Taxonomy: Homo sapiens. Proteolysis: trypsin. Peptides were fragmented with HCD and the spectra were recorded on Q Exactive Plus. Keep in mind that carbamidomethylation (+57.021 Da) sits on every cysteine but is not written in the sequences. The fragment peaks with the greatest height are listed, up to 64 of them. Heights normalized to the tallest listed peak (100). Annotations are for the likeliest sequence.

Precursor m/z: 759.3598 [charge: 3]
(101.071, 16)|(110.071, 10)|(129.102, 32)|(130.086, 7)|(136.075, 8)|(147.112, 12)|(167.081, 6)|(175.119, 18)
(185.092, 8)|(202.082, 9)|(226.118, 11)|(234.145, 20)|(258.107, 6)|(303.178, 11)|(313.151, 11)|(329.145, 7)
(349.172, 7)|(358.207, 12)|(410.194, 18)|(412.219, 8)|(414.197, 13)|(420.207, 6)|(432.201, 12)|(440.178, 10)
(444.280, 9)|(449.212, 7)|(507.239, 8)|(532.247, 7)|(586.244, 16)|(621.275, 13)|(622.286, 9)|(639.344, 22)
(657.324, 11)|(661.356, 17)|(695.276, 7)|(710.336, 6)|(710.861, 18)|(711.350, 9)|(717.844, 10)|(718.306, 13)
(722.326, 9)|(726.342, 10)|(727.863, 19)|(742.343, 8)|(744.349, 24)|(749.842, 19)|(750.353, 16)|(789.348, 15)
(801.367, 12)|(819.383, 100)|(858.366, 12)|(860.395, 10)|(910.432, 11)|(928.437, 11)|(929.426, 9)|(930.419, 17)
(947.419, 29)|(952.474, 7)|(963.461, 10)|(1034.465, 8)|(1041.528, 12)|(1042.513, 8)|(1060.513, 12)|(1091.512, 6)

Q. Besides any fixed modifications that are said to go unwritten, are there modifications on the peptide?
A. None.

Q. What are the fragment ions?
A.
* 101.071 = imm. Q
* 129.102 = y1-H2O
* 130.086 = y1-NH3
* 147.112 = y1
* 167.081 = int SP-H2O
* 185.092 = int SP
* 202.082 = int NS
* 226.118 = int PQ
* 234.145 = y2
* 313.151 = b3-H2O
* 349.172 = y3
* 410.194 = y8²⁺
* 412.219 = int PSLN
* 414.197 = b4-H2O
* 420.207 = y4
* 432.201 = b4
* 507.239 = y5
* 586.244 = int PTNSAD
* 621.275 = y6
* 657.324 = b6
* 722.326 = y7
* 726.342 = b7-H2O
* 744.349 = b7
* 801.367 = y8-H2O
* 819.383 = y8
* 910.432 = b9-H2O
* 928.437 = b9
* 929.426 = y9-H2O
* 930.419 = y9-NH3
* 1034.465 = y10
* 1041.528 = b10

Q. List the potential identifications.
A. KSDTPQSPSLNSSQPTNSADSK, 99%

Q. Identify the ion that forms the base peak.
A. Assignment for m/z 819.383: y8, i.e. the last 8 residues (PTNSADSK), charge 1+.

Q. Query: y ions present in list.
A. y1, y2, y3, y4, y5, y6, y7, y8 and y10.

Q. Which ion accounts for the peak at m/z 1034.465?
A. You are looking at y10 at m/z 1034.465, which corresponds to the last 10 residues (SQPTNSADSK), charge 1+.